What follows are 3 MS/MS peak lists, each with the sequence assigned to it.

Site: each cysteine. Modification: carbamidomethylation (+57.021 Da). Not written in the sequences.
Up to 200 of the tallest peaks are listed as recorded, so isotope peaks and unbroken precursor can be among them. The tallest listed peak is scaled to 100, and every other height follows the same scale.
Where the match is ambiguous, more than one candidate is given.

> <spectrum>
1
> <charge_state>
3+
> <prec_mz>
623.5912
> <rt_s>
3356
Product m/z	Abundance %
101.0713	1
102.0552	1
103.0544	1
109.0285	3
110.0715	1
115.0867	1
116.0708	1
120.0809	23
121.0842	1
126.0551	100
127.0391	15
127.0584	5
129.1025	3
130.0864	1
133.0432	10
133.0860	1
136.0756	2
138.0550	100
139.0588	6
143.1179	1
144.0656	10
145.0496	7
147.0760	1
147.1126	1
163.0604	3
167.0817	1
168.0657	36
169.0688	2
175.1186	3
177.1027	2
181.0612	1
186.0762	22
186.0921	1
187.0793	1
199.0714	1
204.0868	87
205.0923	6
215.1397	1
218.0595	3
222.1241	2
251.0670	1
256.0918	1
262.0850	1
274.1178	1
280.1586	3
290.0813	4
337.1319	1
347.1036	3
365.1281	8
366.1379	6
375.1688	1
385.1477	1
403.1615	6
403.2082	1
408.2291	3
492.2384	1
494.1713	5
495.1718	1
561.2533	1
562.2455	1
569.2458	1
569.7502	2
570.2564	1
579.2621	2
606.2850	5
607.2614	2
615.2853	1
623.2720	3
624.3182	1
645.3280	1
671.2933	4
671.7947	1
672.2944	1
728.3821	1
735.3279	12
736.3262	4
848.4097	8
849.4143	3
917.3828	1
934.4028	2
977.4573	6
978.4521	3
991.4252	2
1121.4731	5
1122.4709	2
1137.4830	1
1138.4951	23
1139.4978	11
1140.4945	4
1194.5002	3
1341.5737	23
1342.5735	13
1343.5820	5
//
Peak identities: 102.0552: imm. E, 120.0809: imm. F, 121.0842: imm. F+i, 133.0432: imm. C(cam), 138.0550: HexNAc fragment oxonium, 139.0588: HexNAc fragment oxonium+i, 144.0656: HexNAc fragment oxonium, 168.0657: HexNAc-2H2O oxonium, 169.0688: HexNAc-2H2O oxonium+i, 175.1186: y1, 177.1027: a2, 186.0762: HexNAc-H2O oxonium, 187.0793: HexNAc-H2O oxonium+i, 204.0868: HexNAc oxonium, 205.0923: HexNAc oxonium+i, 218.0595: GC internal, 262.0850: CE-CO internal, 290.0813: CE internal, 337.1319: a3, 347.1036: GCE internal, 365.1281: b3, 366.1379: HexHexNAc oxonium, 403.1615: CEI internal, 494.1713: b4, 495.1718: b4+i, 569.7502: Y0^2, 570.2564: Y0^2+i, 579.2621: a5, 607.2614: b5, 671.2933: Y1^2, 671.7947: Y1^2+i, 672.2944: Y1^2+2i, 934.4028: y7, 991.4252: y8, 1138.4951: Y0, 1139.4978: Y0+i, 1140.4945: Y0+2i, 1341.5737: Y1, 1342.5735: Y1+i, 1343.5820: Y1+2i
Rank 1: FGCEIENN(HexNAc2Hex2)R
Confidence: fairly high, 90%
Competing matches: none found
Observed mass: 1867.752 Da

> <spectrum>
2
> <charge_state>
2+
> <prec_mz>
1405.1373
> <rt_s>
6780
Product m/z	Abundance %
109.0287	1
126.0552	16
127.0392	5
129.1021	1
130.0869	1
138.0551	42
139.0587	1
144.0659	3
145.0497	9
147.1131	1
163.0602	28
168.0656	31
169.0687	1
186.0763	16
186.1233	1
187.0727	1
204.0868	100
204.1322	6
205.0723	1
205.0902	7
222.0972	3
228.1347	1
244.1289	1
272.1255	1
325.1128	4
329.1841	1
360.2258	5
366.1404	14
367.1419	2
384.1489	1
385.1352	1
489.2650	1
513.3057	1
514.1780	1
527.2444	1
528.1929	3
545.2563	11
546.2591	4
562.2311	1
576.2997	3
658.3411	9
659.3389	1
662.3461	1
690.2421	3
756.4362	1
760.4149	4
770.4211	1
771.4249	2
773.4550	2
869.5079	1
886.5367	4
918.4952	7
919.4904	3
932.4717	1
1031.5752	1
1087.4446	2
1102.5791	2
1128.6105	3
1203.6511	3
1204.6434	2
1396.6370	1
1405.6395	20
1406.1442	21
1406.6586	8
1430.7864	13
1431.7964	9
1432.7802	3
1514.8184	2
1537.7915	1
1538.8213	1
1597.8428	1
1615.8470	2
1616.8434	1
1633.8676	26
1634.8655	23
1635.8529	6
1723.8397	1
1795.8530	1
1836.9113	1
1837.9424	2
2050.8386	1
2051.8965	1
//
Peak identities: 129.1021: y1-H2O, 138.0551: HexNAc fragment oxonium, 139.0587: HexNAc fragment oxonium+i, 144.0659: HexNAc fragment oxonium, 147.1131: y1, 168.0656: HexNAc-2H2O oxonium, 169.0687: HexNAc-2H2O oxonium+i, 186.0763: HexNAc-H2O oxonium, 186.1233: y2-H2O, 187.0727: EG internal, 204.0868: HexNAc oxonium, 204.1322: y2, 205.0902: HexNAc oxonium+i, 228.1347: b2, 366.1404: HexHexNAc oxonium, 367.1419: HexHexNAc oxonium+i, 528.1929: Hex2HexNAc oxonium, 545.2563: y5, 546.2591: y5+i, 658.3411: y6, 659.3389: y6+i, 756.4362: b7-NH3, 771.4249: y7, 773.4550: b7, 869.5079: b8-NH3, 886.5367: b8, 918.4952: y8, 919.4904: y8+i, 1031.5752: y9, 1203.6511: y11, 1430.7864: Y0, 1431.7964: Y0+i, 1633.8676: Y1, 1634.8655: Y1+i
Rank 1: N(HexNAc2Hex6)ITAIFILPDEGK
Confidence: fairly high, 90%
Competing matches: none found
Observed mass: 2808.260 Da

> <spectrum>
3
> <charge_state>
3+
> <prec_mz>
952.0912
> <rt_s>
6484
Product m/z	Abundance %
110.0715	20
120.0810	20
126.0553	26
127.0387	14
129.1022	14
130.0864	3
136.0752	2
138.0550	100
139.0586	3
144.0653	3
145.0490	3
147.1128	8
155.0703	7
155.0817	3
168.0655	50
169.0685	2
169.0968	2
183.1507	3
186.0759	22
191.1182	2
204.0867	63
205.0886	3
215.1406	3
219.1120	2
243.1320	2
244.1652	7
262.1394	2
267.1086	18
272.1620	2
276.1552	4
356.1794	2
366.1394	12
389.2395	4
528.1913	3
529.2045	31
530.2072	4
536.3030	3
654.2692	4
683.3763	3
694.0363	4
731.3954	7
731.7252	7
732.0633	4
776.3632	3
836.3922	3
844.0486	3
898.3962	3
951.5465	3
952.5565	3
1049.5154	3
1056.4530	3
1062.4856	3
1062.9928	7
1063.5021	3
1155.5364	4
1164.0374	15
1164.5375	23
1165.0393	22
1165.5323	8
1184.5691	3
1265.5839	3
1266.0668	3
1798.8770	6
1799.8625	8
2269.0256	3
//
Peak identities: 110.0715: imm. H, 120.0810: imm. F, 129.1022: y1-H2O, 130.0864: y1-NH3, 138.0550: HexNAc fragment oxonium, 139.0586: HexNAc fragment oxonium+i, 144.0653: HexNAc fragment oxonium, 147.1128: y1, 168.0655: HexNAc-2H2O oxonium, 169.0685: HexNAc-2H2O oxonium+i, 186.0759: HexNAc-H2O oxonium, 204.0867: HexNAc oxonium, 205.0886: HexNAc oxonium+i, 215.1406: LE-CO internal, 243.1320: LE internal, 267.1086: b2, 276.1552: y2, 366.1394: HexHexNAc oxonium, 389.2395: y3, 528.1913: Hex2HexNAc oxonium, 529.2045: b4, 530.2072: b4+i, 536.3030: y4, 683.3763: y5, 776.3632: Y1^3, 844.0486: Y2^3, 1164.0374: Y1^2, 1164.5375: Y1^2+i, 1165.0393: Y1^2+2i, 1165.5323: Y1^2+3i, 1265.5839: Y2^2
Rank 1: HEFDPN(HexNAc2Hex2)VTKEEDFFLEK
Confidence: fairly high, 90%
Competing matches: none found
Observed mass: 2853.252 Da

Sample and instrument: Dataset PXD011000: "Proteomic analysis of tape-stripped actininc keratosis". Derived from Homo sapiens. Protease: trypsin. Instrument = Q Exactive; fragmentation = HCD.